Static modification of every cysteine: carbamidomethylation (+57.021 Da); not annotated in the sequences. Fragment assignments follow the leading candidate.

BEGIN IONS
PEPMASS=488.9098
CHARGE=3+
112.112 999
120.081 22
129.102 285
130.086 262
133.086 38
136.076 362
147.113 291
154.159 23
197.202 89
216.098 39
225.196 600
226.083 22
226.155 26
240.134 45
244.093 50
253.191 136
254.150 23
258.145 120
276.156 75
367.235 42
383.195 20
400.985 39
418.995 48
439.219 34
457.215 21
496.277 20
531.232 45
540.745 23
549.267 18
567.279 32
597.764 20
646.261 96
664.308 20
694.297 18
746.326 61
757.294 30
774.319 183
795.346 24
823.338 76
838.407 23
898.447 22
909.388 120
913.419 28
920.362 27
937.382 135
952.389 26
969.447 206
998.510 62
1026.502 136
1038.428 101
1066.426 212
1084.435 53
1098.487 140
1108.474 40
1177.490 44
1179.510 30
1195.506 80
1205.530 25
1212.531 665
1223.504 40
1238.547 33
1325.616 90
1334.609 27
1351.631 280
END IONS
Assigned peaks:
112.112  a1
129.102  y1-H2O
130.086  y1-NH3
136.076  immonium Y
147.113  y1
216.098  internal NE-CO
225.196  a2
226.083  internal NE-H2O
244.093  internal NE
253.191  b2
258.145  y2-H2O
276.156  y2
367.235  b3
439.219  y3
496.277  b4
531.232  internal NEMR
540.745  y8-H2O++
549.267  y4-H2O
567.279  y4
597.764  y9-H2O++
838.407  y6
898.447  b7
969.447  y7
998.510  a8
1026.502  b8
1098.487  y8
1195.506  y9-NH3
1212.531  y9
1325.616  y10
Candidate: (+26)-ILNEMRDQYEK, probability 65%
Precursor neutral mass: 1463.708 Da

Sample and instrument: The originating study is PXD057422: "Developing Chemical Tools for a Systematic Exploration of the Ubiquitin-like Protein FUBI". The sample material stems from Homo sapiens. Recorded for this sample: strain: HEK293T; material: cell lysate pulldown; extract: neutravidin affinity pulldown. Proteolysis was carried out with trypsin. Instrument of acquisition: Orbitrap Exploris 480. The peak lists were processed by MaxQuant, which moves fragments of known charge to their 1+ m/z.